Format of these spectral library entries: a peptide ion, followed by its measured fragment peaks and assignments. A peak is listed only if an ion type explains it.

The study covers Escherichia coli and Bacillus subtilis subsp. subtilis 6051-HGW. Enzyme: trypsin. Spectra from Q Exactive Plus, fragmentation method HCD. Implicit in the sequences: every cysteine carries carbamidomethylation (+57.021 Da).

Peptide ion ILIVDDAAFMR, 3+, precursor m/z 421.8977
825.357 = 0.19 <y7>
595.303 = 0.06 <y5>
524.265 = 0.63 <y4>
453.228 = 1.00 <y3>
436.202 = 0.05 <y3-NH3>
340.258 = 0.24 <b3>
330.130 = 0.05 <internal VDD>
328.187 = 0.06 <internal IVD>
306.158 = 0.37 <y2>
302.098 = 0.06 <internal DDA>
227.175 = 0.54 <b2>
213.160 = 0.11 <internal IV>
199.180 = 0.50 <a2>
185.165 = 0.25 <internal IV-CO>
175.119 = 0.44 <y1>
120.081 = 0.69 <F immonium>
88.039 = 0.06 <D immonium>
Reliability: 0.99

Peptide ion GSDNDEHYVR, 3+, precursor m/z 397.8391
818.372 = 0.10 <y6>
703.351 = 0.32 <y5>
574.310 = 0.60 <y4>
567.745 = 0.06 <y9²⁺>
524.229 = 0.61 <y8²⁺>
515.712 = 0.25 <y8-NH3²⁺>
515.217 = 0.05 <y8-H2O²⁺>
466.715 = 0.50 <y7²⁺>
458.200 = 0.25 <y7-NH3²⁺>
457.710 = 0.07 <y7-H2O²⁺>
437.250 = 1.00 <y3>
409.692 = 0.39 <y6²⁺>
391.835 = 0.17 <p-H2O³⁺>
352.180 = 0.28 <y5²⁺>
345.103 = 0.07 <internal DND>
343.174 = 0.73 <y5-H2O²⁺>
287.658 = 0.64 <y4²⁺>
274.186 = 0.44 <y2>
267.109 = 0.07 <internal EH>
249.097 = 0.17 <internal EH-H2O>
242.077 = 0.08 <b3-H2O>
230.077 = 0.28 <internal DN>
202.082 = 0.08 <internal DN-CO>
175.119 = 0.77 <y1>
145.061 = 0.40 <b2>
136.076 = 0.08 <Y immonium>
127.050 = 0.27 <b2-H2O>
117.066 = 0.78 <a2>
110.072 = 0.67 <H immonium>
102.055 = 0.06 <E immonium>
88.040 = 0.31 <D immonium>
84.045 = 0.04 <E-H2O immonium>
Reliability: 0.99